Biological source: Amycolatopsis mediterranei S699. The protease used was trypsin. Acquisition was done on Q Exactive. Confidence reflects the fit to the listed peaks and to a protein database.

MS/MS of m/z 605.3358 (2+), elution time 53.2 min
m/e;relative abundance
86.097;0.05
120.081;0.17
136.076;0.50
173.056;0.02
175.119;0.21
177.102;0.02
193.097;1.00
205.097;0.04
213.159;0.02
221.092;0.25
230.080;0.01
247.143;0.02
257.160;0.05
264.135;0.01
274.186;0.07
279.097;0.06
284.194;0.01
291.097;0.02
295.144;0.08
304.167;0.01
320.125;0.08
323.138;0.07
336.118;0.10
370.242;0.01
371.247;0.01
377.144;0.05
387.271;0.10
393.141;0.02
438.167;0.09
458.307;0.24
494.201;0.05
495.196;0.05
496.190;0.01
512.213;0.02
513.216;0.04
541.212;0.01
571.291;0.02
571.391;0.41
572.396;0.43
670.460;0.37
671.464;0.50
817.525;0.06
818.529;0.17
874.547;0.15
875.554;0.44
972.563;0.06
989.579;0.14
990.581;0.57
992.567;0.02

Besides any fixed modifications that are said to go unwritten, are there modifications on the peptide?
No, nothing to report.

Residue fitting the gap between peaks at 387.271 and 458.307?
The separation is 71.036, consistent with alanine (A) at residue mass 71.037.

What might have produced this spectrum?
GYDGFVLALVR
Probability correct: 99%
Other candidates: none

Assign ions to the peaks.
86.097 L/I immonium, 120.081 F immonium, 136.076 Y immonium, 173.056 internal-DG, 175.119 y1, 177.102 internal-GF-CO, 193.097 a2, 205.097 internal-GF, 213.159 internal-VL, 221.092 b2, 247.143 internal-FV, 257.160 y2-NH3, 274.186 y2, 279.097 internal-YD, 284.194 internal-VLA, 304.167 internal-GFV, 320.125 internal-DGF, 336.118 b3, 370.242 y3-NH3, 387.271 y3, 393.141 b4, 458.307 y4, 571.391 y5, 670.460 y6, 817.525 y7, 874.547 y8, 989.579 y9